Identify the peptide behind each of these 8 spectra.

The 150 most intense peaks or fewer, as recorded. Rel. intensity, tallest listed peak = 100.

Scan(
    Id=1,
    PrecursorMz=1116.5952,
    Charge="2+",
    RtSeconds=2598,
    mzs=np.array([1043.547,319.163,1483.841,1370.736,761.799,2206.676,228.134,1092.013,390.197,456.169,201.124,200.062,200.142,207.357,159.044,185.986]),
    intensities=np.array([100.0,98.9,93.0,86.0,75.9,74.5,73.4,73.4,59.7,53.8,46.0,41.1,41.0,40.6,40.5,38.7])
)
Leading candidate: INTQEYLDVLGRPMVLAGDK
Estimated probability: 90%
Could also be: -
PTMs: none
Cleavages seen: 6 of 19
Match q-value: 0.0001
From protein: Voltage-dependent calcium channel subunit alpha-2/delta-1 (CACNA2D1, P54289)
Fragment ions:
y3	319.163
y4	390.197
y10	1043.547
y13	1370.736
y14	1483.841
b2	228.134
a2	200.142

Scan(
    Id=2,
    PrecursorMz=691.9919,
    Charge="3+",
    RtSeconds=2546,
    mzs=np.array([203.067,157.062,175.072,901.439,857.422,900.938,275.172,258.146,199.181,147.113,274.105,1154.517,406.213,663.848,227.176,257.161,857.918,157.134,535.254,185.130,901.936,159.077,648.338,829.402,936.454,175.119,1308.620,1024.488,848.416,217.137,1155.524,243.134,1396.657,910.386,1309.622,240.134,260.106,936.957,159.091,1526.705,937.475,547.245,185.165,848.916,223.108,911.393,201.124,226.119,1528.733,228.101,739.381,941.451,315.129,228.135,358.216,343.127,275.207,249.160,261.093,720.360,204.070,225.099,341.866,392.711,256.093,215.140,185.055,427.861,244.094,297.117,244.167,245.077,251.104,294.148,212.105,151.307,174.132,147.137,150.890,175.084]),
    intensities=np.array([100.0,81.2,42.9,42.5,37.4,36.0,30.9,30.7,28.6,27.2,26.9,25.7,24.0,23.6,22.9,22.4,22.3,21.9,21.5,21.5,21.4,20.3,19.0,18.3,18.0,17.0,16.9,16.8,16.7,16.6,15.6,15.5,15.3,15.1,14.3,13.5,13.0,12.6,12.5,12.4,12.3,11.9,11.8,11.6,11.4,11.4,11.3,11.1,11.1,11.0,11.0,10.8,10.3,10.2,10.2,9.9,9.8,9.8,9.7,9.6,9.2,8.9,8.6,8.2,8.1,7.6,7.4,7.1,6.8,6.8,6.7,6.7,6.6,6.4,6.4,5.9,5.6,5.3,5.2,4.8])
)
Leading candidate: SDASGTNDFREFVLEMQK
Estimated probability: 99%
Could also be: -
PTMs: none
Cleavages seen: 9 of 17
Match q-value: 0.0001
From protein: Peroxidasin homolog (PXDN, Q92626)
Fragment ions:
y1	147.113
y2	275.172
y3	406.213
y4	535.254
y5	648.338
y10(2+)	663.848
y14(2+)	857.422
y15(2+)	900.938
y16(2+)	936.454
b2	203.067
b3	274.105
y2-H2O	257.161
y2-NH3	258.146
y14-H2O(2+)	848.416
b2-H2O	185.055
b3-H2O	256.093
b4-H2O	343.127
a2	175.072
b2 iso1	204.070
y14-H2O(2+) iso1	848.916
y14(2+) iso1	857.918
y15(2+) iso1	901.439
y15(2+) iso2	901.936
y16(2+) iso1	936.957

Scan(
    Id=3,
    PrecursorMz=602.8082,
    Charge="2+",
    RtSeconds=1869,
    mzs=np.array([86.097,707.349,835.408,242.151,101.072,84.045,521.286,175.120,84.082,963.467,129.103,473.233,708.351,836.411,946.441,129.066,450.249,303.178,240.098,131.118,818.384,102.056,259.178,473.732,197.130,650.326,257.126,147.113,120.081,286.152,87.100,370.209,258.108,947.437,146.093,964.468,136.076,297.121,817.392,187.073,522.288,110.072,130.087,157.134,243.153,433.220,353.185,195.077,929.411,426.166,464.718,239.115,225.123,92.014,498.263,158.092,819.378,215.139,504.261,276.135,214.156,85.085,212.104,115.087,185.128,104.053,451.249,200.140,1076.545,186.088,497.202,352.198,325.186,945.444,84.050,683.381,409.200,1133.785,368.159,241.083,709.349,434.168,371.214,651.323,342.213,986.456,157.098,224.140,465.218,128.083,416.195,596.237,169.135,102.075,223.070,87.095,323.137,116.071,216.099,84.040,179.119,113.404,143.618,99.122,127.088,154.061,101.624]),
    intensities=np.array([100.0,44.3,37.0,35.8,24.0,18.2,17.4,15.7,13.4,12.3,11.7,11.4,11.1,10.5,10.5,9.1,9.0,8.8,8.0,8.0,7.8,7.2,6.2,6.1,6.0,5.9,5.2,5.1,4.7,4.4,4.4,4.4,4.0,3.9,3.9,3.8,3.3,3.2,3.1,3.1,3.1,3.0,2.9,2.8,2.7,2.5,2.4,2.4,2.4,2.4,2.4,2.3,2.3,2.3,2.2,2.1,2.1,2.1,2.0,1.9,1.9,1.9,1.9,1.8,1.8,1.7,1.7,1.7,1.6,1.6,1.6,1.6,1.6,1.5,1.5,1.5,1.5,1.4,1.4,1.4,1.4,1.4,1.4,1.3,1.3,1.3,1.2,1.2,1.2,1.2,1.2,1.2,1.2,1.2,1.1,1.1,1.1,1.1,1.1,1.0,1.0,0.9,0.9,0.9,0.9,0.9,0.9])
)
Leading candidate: GALQQGEAFQR
Estimated probability: 99%
Could also be: -
PTMs: none
Cleavages seen: 9 of 10
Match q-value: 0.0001
From protein: Pre-B-cell leukemia transcription factor-interacting protein 1 (PBXIP1, Q96AQ6)
Fragment ions:
y1	175.120
y2	303.178
y3	450.249
y4	521.286
y5	650.326
y6	707.349
y7	835.408
y8	963.467
y9	1076.545
b2	129.066
b3	242.151
b4	370.209
b5	498.263
y1-NH3	158.092
y2-NH3	286.152
y3-NH3	433.220
y4-NH3	504.261
y7-H2O	817.392
y7-NH3	818.384
y7-H2O(2+)	409.200
y8-NH3	946.441
y8-H2O(2+)	473.233
b3-H2O	224.140
b4-H2O	352.198
b4-NH3	353.185
a2	101.072
a3	214.156
a4	342.213
int AL-CO	157.134
int AL	185.128
int QG	186.088
int GE	187.073
int GEA-H2O	240.098
int QQ	257.126
int GEA	258.108
int FQ	276.135
Imm-E-H2O	84.045
Imm-L/I	86.097
Imm-E	102.056
Imm-F	120.081
Imm-L/I iso1	87.100
a2 iso1	102.075
b3 iso1	243.153
b4 iso1	371.214
y3 iso1	451.249
y8-H2O(2+) iso1	473.732
y4 iso1	522.288
y5 iso1	651.323
y6 iso1	708.351
y6 iso2	709.349
y7 iso1	836.411
y8-NH3 iso1	947.437
y8 iso1	964.468

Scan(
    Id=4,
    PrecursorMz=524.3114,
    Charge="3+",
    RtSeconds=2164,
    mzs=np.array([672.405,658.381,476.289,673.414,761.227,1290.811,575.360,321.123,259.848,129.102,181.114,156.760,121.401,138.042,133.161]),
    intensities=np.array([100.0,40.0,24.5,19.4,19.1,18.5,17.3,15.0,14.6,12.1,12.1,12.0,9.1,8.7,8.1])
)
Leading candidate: SSKELLLQPVTISR
Estimated probability: 90%
Could also be: -
PTMs: none
Cleavages seen: 4 of 13
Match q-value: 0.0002
From protein: Actin-related protein 2/3 complex subunit 4 (ARPC4, P59998)
Fragment ions:
y4	476.289
y5	575.360
y6	672.405
b6	658.381
y6 iso1	673.414

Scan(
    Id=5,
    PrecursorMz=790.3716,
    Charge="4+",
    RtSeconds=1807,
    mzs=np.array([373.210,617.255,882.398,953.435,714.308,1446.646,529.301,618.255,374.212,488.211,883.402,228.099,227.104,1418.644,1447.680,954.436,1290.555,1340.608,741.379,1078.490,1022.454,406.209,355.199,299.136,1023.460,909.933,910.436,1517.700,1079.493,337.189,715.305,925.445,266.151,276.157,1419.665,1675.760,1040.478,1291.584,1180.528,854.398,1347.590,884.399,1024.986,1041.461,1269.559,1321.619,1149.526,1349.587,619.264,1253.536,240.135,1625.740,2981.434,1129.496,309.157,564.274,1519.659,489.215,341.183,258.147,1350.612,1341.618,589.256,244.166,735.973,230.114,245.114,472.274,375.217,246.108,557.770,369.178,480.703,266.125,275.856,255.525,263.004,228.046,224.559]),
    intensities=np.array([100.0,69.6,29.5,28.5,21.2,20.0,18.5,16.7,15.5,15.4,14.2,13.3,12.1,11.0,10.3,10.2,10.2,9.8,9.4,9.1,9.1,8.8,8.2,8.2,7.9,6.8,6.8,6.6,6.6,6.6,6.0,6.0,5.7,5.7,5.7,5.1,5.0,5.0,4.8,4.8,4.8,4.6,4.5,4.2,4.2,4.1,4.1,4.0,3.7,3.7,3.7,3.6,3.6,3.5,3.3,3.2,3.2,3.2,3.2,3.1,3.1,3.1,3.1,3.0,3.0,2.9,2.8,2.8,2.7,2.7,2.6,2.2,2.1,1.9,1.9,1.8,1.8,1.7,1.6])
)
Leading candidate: RSEDEPPAASASAAPPPQRDEEEPDGVPEK
Estimated probability: 90%
Could also be: -
PTMs: none
Cleavages seen: 11 of 29
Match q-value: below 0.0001
From protein: PRKC apoptosis WT1 regulator protein (PAWR, Q96IZ0)
Fragment ions:
y2	276.157
y3	373.210
y4	472.274
y5	529.301
y7	741.379
y16(2+)	909.933
b4	488.211
b5	617.255
b6	714.308
b8	882.398
b9	953.435
b14	1340.608
y2-H2O	258.147
y3-H2O	355.199
b10-H2O	1022.454
b12-H2O	1180.528
b15-H2O	1419.665
b16-NH3	1517.700
a5	589.256
a8	854.398
a9	925.445
int EP	227.104
int SAS-H2O	228.099
int AAS	230.114
int PAA	240.135
int SAS	246.108
int PPA	266.151
int PPAA	337.189
int PDGV	369.178
y3 iso1	374.212
y3 iso2	375.217
b4 iso1	489.215
b5 iso1	618.255
b5 iso2	619.264
b6 iso1	715.305
b8 iso1	883.402
b8 iso2	884.399
y16(2+) iso1	910.436
b9 iso1	954.436
b10-H2O iso1	1023.460
b14 iso1	1341.618

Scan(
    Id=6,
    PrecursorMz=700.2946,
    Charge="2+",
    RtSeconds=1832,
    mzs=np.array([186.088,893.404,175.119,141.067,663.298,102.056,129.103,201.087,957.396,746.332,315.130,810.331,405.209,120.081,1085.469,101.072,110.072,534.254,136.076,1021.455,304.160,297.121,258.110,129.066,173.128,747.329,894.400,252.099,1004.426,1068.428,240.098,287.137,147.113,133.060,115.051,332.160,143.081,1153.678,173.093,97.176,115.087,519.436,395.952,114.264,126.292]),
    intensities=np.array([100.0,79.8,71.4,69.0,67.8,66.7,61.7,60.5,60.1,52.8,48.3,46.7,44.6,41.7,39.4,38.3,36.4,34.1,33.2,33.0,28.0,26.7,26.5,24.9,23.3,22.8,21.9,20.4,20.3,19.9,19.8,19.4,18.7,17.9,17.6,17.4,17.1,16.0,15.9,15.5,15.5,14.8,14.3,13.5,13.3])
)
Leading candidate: GGAEQFM[+15.9949]EETER
Estimated probability: 99%
Could also be: -
PTMs: oxidation on M7
Cleavages seen: 10 of 11
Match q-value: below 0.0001
From protein: T-complex protein 1 subunit eta (CCT7, Q99832)
Fragment ions:
y1	175.119
y2	304.160
y3	405.209
y4	534.254
y5	663.298
y6	810.331
y7	957.396
y8	1085.469
b2	115.051
b3	186.088
b4	315.130
y2-NH3	287.137
y6-CH4SO	746.332
y7-CH4SO	893.404
y8-CH4SO	1021.455
y8-NH3	1068.428
b4-H2O	297.121
int GA	129.066
int AE-CO	173.093
int AE	201.087
int EQ-H2O	240.098
int EQ	258.110
Imm-Q	101.072
Imm-E	102.056
Imm-F	120.081
y6-CH4SO iso1	747.329

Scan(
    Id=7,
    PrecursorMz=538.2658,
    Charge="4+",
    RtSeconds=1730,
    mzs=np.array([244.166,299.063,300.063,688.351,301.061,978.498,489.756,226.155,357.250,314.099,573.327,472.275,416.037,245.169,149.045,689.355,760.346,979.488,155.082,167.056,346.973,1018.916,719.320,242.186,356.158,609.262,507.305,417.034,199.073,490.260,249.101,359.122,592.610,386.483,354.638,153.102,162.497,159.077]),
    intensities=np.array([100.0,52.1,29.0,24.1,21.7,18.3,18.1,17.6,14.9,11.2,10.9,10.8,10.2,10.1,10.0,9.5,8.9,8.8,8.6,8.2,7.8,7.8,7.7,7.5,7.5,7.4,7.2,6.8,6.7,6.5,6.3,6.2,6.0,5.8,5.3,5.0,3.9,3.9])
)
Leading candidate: IKQHLENDPGSNEDTDIPK
Estimated probability: 90%
Could also be: -
PTMs: none
Cleavages seen: 8 of 18
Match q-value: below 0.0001
From protein: Thioredoxin-like protein 1 (TXNL1, O43396)
Fragment ions:
y2	244.166
y3	357.250
y4	472.275
y5	573.327
y6	688.351
b2	242.186
b4	507.305
b8	978.498
b8(2+)	489.756
y2-H2O	226.155
int PG	155.082
int PGSN	356.158
int END	359.122
y2 iso1	245.169
b8(2+) iso1	490.260
y6 iso1	689.355

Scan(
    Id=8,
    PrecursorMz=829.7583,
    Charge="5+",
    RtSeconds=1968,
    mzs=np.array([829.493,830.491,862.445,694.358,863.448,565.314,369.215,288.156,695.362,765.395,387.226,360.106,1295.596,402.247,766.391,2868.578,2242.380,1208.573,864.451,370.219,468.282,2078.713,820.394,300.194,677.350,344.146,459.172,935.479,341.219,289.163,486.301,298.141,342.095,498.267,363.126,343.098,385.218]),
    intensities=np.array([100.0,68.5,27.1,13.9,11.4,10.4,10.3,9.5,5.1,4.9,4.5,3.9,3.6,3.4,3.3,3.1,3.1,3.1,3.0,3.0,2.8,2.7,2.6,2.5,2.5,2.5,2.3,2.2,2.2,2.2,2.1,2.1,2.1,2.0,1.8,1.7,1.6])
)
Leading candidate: SVTVVEDDEDEDGDDLLHHHHGSHC[+71.0371]SSSGDPAEYNLR
Estimated probability: 90%
Could also be: -
PTMs: propionamide on C25
Cleavages seen: 10 of 36
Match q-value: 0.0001
From protein: Prelamin-A/C (LMNA, P02545)
Fragment ions:
y3	402.247
y4	565.314
y5	694.358
y6	765.395
y7	862.445
y11	1208.573
y12	1295.596
b3	288.156
b4	387.226
b5	486.301
y3-NH3	385.218
b4-H2O	369.215
b5-H2O	468.282
int PAE	298.141
int VTV	300.194
int EDD-H2O	342.095
int VED	344.146
int EDD	360.106
int VEDD	459.172
b4-H2O iso1	370.219
y5 iso1	695.362
y7 iso1	863.448
y7 iso2	864.451

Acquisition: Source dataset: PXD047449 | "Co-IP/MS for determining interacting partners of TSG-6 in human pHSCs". Material from Homo sapiens was analysed. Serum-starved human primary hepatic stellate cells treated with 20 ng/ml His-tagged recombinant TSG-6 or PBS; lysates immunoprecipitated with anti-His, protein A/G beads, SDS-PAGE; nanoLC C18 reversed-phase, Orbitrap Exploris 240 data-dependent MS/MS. Sample details: material: primary hepatic stellate cells; treatment: vehicle (PBS); time: 1 h; extract: anti-His tag co-immunoprecipitation. Proteolysis: trypsin. The peptide ions were fragmented by HCD.